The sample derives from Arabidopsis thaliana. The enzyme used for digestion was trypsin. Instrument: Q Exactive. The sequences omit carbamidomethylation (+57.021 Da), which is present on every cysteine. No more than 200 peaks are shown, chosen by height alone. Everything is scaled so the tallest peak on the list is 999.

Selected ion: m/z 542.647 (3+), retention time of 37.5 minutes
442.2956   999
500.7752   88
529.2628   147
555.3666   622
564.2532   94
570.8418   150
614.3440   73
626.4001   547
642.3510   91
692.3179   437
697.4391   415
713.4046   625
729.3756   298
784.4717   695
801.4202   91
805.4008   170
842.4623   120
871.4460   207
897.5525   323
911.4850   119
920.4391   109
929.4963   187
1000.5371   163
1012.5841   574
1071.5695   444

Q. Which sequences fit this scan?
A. SLGLDKDLSAALLGPR
Match confidence: almost certain, 99%
Other candidates: none

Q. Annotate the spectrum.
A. y8+ 784.47, y14++ 713.40, y5+ 555.37, y10+ 1012.58, y6+ 626.40, b11+ 1071.57, y7+ 697.44, y9+ 897.55, b7+ 729.38, b9+ 929.50, b10+ 1000.54, y11++ 570.84, b8+ 842.46, b9-H2O+ 911.49, b10++ 500.78, b6+ 614.34

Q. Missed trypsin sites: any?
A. 1 skipped, after K6.

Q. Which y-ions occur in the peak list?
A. y5, y6, y7, y8, y9, y10, y11 and y14.

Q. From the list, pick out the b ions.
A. b6, b7, b8, b9, b10 and b11.

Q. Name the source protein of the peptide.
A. Peroxiredoxin-2F, mitochondrial (PRXIIF, Q9M7T0), residues 149 to 164 (not unique: other genes encoding it, 1).